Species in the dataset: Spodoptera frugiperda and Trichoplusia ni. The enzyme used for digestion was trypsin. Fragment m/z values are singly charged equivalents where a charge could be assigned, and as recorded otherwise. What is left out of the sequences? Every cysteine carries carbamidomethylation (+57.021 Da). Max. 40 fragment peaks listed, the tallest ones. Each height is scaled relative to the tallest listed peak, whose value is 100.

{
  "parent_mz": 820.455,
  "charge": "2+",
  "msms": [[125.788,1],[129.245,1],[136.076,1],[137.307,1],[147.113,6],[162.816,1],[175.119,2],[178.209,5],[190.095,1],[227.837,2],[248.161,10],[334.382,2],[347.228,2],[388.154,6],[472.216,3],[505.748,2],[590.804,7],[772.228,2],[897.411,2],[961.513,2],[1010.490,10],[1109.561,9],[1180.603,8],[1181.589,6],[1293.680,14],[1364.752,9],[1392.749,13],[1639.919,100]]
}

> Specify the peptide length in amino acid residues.
A total of 16 residues.

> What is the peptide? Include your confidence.
GEERPPSGSLVALVTK
Confidence: very strong
Lower-ranked matches: none close

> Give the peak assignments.
147.113 -> y1 | 248.161 -> y2 | 347.228 -> y3 | 472.216 -> b4 | 505.748 -> b10^2 | 590.804 -> b12^2 | 897.411 -> b9 | 1010.490 -> b10 | 1109.561 -> b11 | 1180.603 -> b12 | 1293.680 -> b13 | 1364.752 -> a14 | 1392.749 -> b14

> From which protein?
Dihydropteridine reductase (LOC113505357, A0A7E5WUH9, Trichoplusia ni), residues 210 to 225.

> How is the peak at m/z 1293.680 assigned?
The peak at m/z 1293.680 is the ion b13, which here means the first 13 residues (GEERPPSGSLVAL), charge 1+.

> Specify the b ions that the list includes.
b4, b9, b10, b11, b12, b13 and b14.